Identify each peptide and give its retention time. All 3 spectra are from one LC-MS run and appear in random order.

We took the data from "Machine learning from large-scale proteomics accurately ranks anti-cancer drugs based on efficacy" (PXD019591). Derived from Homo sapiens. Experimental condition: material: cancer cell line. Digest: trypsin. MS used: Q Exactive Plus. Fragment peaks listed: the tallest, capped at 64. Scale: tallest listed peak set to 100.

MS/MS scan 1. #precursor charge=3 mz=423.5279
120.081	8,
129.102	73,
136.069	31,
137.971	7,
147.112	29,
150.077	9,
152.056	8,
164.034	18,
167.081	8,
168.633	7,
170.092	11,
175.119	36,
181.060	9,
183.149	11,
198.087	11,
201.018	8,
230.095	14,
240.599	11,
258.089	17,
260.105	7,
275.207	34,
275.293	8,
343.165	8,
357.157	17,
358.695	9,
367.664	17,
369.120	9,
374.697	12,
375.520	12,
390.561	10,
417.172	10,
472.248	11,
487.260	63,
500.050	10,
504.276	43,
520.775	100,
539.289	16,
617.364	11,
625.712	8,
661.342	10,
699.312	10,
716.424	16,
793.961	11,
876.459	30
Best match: S[Phospho]QPC[Carbamidomethyl]VLNDKK - firm
Assignments:
y1	147.11
y2	275.21
y4	504.28
y5	617.36
y6	716.42
y7	876.46
y8++	487.26
y1-H2O	129.10
b2-H3PO4	198.09
int PC[Carbamidomethyl]V	357.16
int PC[Carbamidomethyl]VLND	699.31
RT: 28.6 min

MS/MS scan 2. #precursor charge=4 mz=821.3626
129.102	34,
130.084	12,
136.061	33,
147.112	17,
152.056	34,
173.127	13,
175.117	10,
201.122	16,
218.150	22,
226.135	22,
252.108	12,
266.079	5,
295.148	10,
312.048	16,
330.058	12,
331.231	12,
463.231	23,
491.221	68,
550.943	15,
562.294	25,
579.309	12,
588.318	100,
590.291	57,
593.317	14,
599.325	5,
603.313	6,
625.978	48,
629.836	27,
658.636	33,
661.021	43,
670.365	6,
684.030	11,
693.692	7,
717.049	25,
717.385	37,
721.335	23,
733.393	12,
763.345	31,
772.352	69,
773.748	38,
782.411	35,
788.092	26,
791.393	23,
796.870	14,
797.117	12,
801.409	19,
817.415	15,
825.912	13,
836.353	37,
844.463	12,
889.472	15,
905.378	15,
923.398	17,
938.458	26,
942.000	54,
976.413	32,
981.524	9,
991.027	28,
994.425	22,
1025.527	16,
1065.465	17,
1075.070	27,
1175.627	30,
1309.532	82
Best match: [Gln->pyro-Glu]-QLEHVMDSAAEDPQS[Phospho]PKT[Phospho]PPHFQTHLAK - firm
Assignments:
y1	147.11
y2	218.15
y3	331.23
y7	844.46
y8	981.52
y10	1175.63
y10++	588.32
y13++	791.39
y16+++	658.64
b4	491.22
b5	590.29
b6	721.34
b7	836.35
b8	923.40
b9	994.43
b10	1065.47
b12	1309.53
b23+++	905.38
y1-H2O	129.10
y1-NH3	130.08
y2-NH3	201.12
y4-NH3++	226.14
y10-H2O++	579.31
y11-H3PO4++	629.84
y14-H3PO4++	825.91
y16-H3PO4++	938.46
b9-H2O	976.41
a4	463.23
a5	562.29
p-H3PO4++++	796.87
p-H3PO4++++ isotope	797.12
RT: 49.2 min

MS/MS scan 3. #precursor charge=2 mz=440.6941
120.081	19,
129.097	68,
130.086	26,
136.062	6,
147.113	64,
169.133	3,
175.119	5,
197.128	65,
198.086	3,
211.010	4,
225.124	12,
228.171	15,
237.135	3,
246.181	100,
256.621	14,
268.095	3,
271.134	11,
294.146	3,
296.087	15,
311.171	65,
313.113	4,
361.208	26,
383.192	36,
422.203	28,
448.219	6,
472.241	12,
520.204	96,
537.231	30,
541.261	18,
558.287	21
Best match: [Gln->pyro-Glu]-QIS[Phospho]QDVK - firm
Assignments:
y1	147.11
y2	246.18
y3	361.21
b2	225.12
y1-NH3	130.09
y2-H2O	228.17
y4-NH3	472.24
y5-H3PO4	558.29
b3-H3PO4	294.15
b4-H3PO4	422.20
b5-H3PO4	537.23
a2	197.13
RT: 44.3 min